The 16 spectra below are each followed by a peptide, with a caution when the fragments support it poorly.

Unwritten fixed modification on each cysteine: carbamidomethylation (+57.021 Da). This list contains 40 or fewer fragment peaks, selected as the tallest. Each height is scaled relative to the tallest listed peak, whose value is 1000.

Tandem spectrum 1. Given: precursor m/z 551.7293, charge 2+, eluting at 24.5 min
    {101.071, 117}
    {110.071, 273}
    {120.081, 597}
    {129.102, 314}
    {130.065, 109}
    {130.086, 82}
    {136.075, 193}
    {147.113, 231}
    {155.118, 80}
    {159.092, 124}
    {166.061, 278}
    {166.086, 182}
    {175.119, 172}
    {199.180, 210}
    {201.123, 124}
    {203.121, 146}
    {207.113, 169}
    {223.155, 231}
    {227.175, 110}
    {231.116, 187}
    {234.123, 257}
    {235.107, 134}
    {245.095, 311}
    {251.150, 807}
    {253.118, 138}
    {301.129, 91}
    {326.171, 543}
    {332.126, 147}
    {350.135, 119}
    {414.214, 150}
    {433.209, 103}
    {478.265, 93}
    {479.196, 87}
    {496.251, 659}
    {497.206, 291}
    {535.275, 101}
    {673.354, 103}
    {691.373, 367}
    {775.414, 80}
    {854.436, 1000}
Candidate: FSDAGQPM[+15.9949]SF (probable)
Molecular formula: C48H67N11O17S
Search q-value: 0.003
Peak identities:
166.09 y1
253.12 y2
497.21 y4
235.11 b2
350.14 b3
433.21 y4-CH4SO
479.20 y4-H2O
332.13 b3-H2O
207.11 a2
101.07 immonium Q
120.08 immonium F

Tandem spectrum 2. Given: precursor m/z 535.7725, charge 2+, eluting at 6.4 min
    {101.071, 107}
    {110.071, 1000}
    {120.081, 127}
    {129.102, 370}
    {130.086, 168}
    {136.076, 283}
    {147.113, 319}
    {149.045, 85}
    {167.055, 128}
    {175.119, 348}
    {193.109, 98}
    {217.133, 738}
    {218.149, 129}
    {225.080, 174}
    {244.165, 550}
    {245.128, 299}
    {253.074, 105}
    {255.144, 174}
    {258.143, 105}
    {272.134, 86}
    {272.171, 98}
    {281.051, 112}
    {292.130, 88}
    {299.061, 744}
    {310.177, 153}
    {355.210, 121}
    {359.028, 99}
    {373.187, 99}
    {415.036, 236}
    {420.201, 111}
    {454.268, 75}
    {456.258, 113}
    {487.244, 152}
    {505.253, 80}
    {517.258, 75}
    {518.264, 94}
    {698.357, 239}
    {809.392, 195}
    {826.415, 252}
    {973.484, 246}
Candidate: PFQNQTHAK (confident)
Molecular formula: C47H71N15O14
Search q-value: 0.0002
Peak identities:
147.11 y1
218.15 y2
355.21 y3
456.26 y4
698.36 y6
826.42 y7
973.48 y8
487.24 y8++
245.13 b2
373.19 b3
129.10 y1-H2O
130.09 y1-NH3
809.39 y7-NH3
217.13 a2
101.07 immonium Q
110.07 immonium H
120.08 immonium F

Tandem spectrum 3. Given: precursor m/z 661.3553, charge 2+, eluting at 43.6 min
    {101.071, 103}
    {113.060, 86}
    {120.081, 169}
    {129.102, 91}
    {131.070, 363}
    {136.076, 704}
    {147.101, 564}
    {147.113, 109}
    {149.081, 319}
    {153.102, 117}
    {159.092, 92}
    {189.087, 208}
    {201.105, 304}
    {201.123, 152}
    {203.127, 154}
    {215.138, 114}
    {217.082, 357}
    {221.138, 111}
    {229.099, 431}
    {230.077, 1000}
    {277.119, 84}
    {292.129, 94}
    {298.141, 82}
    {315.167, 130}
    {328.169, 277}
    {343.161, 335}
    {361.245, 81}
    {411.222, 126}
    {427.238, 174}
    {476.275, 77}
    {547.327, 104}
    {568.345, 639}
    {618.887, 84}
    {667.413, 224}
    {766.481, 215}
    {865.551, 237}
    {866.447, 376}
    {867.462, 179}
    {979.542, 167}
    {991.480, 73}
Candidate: NN[+0.9840]LIYQVDTLK (likely) or N[+0.9840]NLIYQVDTLK (unlikely)
The peaks do not settle the modification site.
Peak identities (first sequence):
147.11 y1
361.25 y3
476.28 y4
979.54 y8
230.08 b2
343.16 b3
129.10 y1-H2O
315.17 a3
101.07 immonium Q
136.08 immonium Y

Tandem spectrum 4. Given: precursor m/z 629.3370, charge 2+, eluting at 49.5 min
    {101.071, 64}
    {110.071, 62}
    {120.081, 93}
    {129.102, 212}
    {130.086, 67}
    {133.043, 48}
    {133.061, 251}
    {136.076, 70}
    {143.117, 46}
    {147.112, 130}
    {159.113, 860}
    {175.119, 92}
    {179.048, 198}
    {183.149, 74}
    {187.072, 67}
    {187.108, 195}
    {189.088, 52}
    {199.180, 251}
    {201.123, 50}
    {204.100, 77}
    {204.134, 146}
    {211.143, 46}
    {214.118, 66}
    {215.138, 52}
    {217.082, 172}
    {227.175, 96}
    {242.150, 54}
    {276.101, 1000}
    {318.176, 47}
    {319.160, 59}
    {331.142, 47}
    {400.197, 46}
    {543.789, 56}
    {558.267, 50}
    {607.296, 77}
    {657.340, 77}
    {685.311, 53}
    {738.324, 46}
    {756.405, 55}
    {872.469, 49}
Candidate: VACVQVVIIPC (confident)
Molecular formula: C55H96N14O15S2
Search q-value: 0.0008
Peak identities:
179.05 y1
276.10 y2
331.14 b3
558.27 b5
657.34 b6
756.41 b7
143.12 a2
101.07 immonium Q
133.04 immonium C(cam)

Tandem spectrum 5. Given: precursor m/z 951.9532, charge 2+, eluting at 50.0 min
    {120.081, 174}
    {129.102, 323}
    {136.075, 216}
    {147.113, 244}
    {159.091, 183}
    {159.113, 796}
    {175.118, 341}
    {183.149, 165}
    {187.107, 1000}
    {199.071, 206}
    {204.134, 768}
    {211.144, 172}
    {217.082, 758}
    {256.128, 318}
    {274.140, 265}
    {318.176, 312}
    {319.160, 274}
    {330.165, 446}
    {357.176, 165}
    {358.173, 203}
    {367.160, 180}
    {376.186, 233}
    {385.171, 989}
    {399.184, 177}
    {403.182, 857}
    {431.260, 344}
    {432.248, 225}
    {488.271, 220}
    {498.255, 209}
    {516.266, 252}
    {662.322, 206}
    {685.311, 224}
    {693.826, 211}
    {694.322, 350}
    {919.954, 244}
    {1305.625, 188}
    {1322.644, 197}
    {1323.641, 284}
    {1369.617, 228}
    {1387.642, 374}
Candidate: SVSELPIVHRDWLNGK, carrying an iron(III) ion in place of three protons (+52.911 Da) at an undetermined site (probable)
Peak identities:
147.11 y1
204.13 y2
318.18 y3
431.26 y4
1387.64 y11
694.32 y11++
187.11 b2
274.14 b3
403.18 b4
516.27 b5
129.10 y1-H2O
256.13 b3-H2O
385.17 b4-H2O
498.26 b5-H2O
159.11 a2
488.27 a5
183.15 internal LP-CO
199.07 internal SE-H2O
211.14 internal LP
217.08 internal SE
330.17 internal SEL
159.09 immonium W

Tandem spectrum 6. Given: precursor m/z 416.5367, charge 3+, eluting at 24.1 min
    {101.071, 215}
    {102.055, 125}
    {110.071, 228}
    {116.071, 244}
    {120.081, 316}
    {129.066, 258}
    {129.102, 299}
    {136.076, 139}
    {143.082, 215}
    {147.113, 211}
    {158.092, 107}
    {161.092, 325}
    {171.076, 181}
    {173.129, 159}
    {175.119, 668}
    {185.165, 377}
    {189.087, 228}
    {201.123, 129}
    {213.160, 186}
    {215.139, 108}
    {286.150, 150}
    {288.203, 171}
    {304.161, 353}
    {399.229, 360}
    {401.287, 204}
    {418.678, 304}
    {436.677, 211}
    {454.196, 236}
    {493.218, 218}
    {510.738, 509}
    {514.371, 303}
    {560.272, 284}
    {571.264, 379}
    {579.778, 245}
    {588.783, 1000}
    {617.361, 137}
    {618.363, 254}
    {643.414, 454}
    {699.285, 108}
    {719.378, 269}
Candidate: AGVLAHLEEER + an aluminium ion in place of three protons (+23.958 Da) (site open) (probable)
Peak identities:
175.12 y1
304.16 y2
699.29 y5
418.68 y6++
454.20 y7++
510.74 y8++
560.27 y9++
588.78 y10++
129.07 b2
158.09 y1-NH3
286.15 y2-H2O
579.78 y10-H2O++
101.07 a2
185.17 internal VL-CO
213.16 internal VL
102.06 immonium E
110.07 immonium H

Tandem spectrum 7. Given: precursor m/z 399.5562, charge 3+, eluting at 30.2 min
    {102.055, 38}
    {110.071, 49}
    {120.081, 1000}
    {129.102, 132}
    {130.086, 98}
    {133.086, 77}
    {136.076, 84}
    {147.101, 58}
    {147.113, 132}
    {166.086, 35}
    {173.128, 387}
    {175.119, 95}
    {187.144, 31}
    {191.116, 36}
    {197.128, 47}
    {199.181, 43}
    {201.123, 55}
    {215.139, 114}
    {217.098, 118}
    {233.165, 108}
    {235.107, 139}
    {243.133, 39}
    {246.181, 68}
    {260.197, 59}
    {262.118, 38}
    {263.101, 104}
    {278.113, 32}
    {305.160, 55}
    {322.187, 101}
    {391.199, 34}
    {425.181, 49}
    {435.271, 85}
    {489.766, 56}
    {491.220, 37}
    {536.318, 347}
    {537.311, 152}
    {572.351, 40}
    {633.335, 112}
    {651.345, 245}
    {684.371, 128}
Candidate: SLELEHIEVK (possible)
Peak identities:
147.11 y1
246.18 y2
201.12 b2
129.10 y1-H2O
130.09 y1-NH3
489.77 y8-H2O++
173.13 a2
102.06 immonium E
110.07 immonium H

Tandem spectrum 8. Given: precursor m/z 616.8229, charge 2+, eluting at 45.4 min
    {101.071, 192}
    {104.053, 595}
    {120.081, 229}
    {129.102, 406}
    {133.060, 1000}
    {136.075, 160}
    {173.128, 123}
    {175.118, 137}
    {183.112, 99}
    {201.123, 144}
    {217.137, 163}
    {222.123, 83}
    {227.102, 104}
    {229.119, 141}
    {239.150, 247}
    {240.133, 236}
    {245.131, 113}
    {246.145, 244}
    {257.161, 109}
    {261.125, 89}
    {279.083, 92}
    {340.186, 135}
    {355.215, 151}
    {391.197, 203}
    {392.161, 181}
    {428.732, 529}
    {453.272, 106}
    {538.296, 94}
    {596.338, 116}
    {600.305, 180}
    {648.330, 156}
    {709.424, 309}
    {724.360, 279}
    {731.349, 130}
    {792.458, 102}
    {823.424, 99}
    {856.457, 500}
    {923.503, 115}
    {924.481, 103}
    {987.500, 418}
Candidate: KQPELLM[+15.9949]MLN (confident)
Molecular formula: C53H93N13O16S2
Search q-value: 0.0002
Peak identities:
133.06 y1
246.15 y2
257.16 b2
596.34 b5
709.42 b6
355.22 b6++
856.46 b7
428.73 b7++
987.50 b8
229.12 y2-NH3
239.15 b2-H2O
240.13 b2-NH3
792.46 b7-CH4SO
923.50 b8-CH4SO
217.14 internal ML-CO
227.10 internal PE
245.13 internal ML
261.13 internal LM[+15.9949]
279.08 internal M[+15.9949]M
340.19 internal PEL
453.27 internal PELL
600.31 internal PELLM[+15.9949]
731.35 internal PELLM[+15.9949]M
101.07 immonium Q
104.05 immonium M

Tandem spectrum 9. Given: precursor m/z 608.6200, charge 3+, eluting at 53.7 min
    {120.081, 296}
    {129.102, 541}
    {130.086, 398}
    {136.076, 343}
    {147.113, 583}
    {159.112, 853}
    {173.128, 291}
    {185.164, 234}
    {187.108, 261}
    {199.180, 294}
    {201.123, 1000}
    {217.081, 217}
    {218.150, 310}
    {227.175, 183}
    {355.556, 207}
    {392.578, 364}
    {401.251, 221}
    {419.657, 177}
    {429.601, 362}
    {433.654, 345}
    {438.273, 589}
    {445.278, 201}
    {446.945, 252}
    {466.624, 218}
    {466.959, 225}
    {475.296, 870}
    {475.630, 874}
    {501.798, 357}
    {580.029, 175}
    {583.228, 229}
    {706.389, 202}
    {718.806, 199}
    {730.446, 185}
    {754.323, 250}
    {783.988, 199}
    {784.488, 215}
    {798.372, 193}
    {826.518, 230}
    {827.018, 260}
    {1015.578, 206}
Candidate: DLNCVPEIADTLGAVAK plus a calcium ion in place of two protons (+37.947 Da), site not determined (possible)
Peak identities:
147.11 y1
218.15 y2
159.11 y3++
445.28 y5
798.37 y15++
129.10 y1-H2O
130.09 y1-NH3
201.12 a2

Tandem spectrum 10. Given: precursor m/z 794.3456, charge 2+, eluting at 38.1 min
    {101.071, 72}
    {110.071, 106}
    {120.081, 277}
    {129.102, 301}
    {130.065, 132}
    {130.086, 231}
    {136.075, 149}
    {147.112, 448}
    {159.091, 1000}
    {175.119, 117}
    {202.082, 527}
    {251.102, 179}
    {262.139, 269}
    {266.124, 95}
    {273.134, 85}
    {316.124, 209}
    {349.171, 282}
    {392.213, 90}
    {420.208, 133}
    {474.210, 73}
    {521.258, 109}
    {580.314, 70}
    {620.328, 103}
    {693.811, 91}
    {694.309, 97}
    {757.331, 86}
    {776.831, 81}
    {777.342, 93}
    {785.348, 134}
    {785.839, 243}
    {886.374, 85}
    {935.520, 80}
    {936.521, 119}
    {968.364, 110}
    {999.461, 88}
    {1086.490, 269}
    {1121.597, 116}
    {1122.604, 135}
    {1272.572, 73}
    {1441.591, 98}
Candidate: SNNWSLEDVTASDK + a sodium ion in place of a proton (+21.982 Da) (site open) (probable)
Peak identities:
147.11 y1
262.14 y2
349.17 y3
420.21 y4
521.26 y5
620.33 y6
886.37 y8
999.46 y9
1086.49 y10
1272.57 y11
693.81 y12++
202.08 b2
316.12 b3
968.36 b8
1441.59 b13
129.10 y1-H2O
130.09 y1-NH3
785.35 precursor-H2O++
785.84 precursor-NH3++
159.09 immonium W
694.31 y12++ iso1

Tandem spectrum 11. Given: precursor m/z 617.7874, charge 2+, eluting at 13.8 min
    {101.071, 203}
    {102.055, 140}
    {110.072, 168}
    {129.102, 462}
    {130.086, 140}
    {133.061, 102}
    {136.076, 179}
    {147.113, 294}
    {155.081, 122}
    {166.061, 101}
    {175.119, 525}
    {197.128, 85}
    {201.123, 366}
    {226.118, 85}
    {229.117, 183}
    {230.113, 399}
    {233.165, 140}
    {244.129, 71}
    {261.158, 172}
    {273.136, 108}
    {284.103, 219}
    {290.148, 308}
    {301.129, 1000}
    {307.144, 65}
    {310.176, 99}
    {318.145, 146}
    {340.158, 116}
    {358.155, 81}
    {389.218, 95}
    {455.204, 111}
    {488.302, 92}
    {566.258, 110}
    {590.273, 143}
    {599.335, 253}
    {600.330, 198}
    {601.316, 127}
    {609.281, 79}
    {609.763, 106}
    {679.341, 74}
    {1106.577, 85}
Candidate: DLEAHIDSANK and a sodium ion in place of a proton (+21.982 Da), position not fixed by the fragments (probable)
Peak identities:
147.11 y1
261.16 y2
229.12 b2
358.16 b3
566.26 b5
679.34 b6
129.10 y1-H2O
130.09 y1-NH3
244.13 y2-NH3
201.12 a2
609.28 precursor-NH3++
102.06 immonium E
110.07 immonium H

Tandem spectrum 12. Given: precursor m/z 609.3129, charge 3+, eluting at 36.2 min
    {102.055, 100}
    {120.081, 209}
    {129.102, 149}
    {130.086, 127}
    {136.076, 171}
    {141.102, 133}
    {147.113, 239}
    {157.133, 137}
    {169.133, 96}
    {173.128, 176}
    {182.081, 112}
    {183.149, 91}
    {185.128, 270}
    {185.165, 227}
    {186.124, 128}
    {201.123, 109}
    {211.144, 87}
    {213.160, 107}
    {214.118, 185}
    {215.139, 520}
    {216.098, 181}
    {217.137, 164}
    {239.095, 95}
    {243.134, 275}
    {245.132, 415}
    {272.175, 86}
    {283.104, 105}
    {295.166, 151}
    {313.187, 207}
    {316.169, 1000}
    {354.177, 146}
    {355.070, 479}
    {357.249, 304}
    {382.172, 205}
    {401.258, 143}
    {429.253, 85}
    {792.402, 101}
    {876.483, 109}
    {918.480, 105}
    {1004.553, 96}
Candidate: LESQTYEVFEKDPIK (likely)
Peak identities:
147.11 y1
357.25 y3
876.48 y7
792.40 y13++
243.13 b2
129.10 y1-H2O
130.09 y1-NH3
215.14 a2
102.06 immonium E
120.08 immonium F
136.08 immonium Y

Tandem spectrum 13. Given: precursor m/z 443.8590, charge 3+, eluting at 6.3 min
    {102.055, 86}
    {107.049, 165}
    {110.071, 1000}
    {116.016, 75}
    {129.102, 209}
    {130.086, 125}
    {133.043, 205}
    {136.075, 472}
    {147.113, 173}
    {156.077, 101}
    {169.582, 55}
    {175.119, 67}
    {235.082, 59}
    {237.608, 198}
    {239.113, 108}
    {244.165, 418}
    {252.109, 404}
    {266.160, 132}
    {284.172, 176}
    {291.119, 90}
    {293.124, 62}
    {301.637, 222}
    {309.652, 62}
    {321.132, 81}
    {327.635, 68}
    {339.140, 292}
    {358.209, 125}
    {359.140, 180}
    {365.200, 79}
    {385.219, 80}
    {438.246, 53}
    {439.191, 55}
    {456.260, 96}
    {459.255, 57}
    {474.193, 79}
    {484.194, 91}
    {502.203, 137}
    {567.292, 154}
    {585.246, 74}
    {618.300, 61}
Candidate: HNSYTCE[-18.0106]ATHK (possible) or HNSYT[-18.0106]CEATHK (possible)
The peaks do not settle the modification site.
Peak identities (first sequence):
147.11 y1
284.17 y2
385.22 y3
456.26 y4
567.29 y5
252.11 b2
339.14 b3
502.20 b4
129.10 y1-H2O
130.09 y1-NH3
266.16 y2-H2O
438.25 y4-H2O
235.08 b2-NH3
321.13 b3-H2O
484.19 b4-H2O
585.25 b5-H2O
293.12 b5-H2O++
239.11 internal TH
110.07 immonium H
133.04 immonium C(cam)
136.08 immonium Y

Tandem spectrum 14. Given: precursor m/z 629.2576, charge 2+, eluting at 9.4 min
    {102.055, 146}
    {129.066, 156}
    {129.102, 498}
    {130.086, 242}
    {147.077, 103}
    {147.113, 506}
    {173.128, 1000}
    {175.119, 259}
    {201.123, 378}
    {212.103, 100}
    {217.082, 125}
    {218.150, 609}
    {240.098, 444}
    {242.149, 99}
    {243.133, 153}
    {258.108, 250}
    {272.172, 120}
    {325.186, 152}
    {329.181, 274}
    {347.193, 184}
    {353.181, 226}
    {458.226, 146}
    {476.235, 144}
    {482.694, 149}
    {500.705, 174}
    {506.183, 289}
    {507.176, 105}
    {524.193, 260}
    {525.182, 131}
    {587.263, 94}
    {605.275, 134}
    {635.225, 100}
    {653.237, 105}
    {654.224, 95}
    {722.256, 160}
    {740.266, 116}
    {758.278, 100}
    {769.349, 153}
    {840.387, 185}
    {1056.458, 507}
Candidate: EQLEEEEEAK and an aluminium ion in place of three protons (+23.958 Da), position not fixed by the fragments (probable)
Peak identities:
147.11 y1
218.15 y2
347.19 y3
476.24 y4
605.28 y5
500.71 y8++
258.11 b2
524.19 b4
653.24 b5
129.10 y1-H2O
130.09 y1-NH3
201.12 y2-NH3
329.18 y3-H2O
458.23 y4-H2O
587.26 y5-H2O
240.10 b2-H2O
353.18 b3-H2O
506.18 b4-H2O
635.23 b5-H2O
102.06 a1
242.15 internal QL

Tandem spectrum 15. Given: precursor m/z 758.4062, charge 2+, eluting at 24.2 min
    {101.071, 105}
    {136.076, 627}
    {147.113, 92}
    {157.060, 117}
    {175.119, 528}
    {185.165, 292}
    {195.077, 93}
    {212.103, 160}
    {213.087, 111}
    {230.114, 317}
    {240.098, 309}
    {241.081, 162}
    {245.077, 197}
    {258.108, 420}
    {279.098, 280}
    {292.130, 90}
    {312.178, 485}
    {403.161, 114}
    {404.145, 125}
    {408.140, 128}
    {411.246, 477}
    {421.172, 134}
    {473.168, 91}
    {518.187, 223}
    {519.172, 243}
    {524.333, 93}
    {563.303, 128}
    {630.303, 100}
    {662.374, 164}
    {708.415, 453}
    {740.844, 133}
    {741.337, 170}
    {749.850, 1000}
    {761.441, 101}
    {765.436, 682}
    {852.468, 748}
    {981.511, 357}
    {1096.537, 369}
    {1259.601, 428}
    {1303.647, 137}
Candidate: VLN[+0.9840]GNQQVVDTSLK (likely) or VLNGN[+0.9840]QQVVDTSLK (unlikely)
The peaks do not settle the modification site.
Peak identities (first sequence):
147.11 y1
563.30 y5
662.37 y6
761.44 y7
1303.65 y12
185.17 a2
101.07 immonium Q

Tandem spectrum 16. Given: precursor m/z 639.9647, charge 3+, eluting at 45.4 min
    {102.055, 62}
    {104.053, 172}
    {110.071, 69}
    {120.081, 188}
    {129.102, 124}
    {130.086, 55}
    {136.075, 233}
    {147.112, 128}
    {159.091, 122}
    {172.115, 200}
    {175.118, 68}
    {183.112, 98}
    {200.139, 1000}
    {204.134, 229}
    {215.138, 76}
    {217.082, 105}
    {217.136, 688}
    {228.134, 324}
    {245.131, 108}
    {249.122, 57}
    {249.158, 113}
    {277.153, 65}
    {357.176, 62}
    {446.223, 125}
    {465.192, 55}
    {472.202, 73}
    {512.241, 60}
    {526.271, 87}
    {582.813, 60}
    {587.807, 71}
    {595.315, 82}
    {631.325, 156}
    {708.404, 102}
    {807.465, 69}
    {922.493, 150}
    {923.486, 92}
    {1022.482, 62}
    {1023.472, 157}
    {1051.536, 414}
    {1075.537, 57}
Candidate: MISEFTWPN[+0.9840]HDLPSDK (likely)
Peak identities:
147.11 y1
446.22 y4
1023.47 y9
512.24 y9++
245.13 b2
129.10 y1-H2O
130.09 y1-NH3
217.14 a2
102.06 immonium E
104.05 immonium M
110.07 immonium H
120.08 immonium F
159.09 immonium W

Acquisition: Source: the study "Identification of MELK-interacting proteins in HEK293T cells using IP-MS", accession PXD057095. Sample organism: Homo sapiens. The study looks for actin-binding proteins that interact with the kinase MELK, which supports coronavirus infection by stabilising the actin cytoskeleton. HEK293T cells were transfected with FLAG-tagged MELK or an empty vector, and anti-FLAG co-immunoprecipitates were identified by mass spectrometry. Recorded for this sample: strain: HEK293T; material: cell lysate; extract: anti-FLAG immunoprecipitate, 3×FLAG peptide eluate; time: 48 h after transfection. Proteins were proteolysed with trypsin. These are HCD spectra acquired on Q Exactive HF.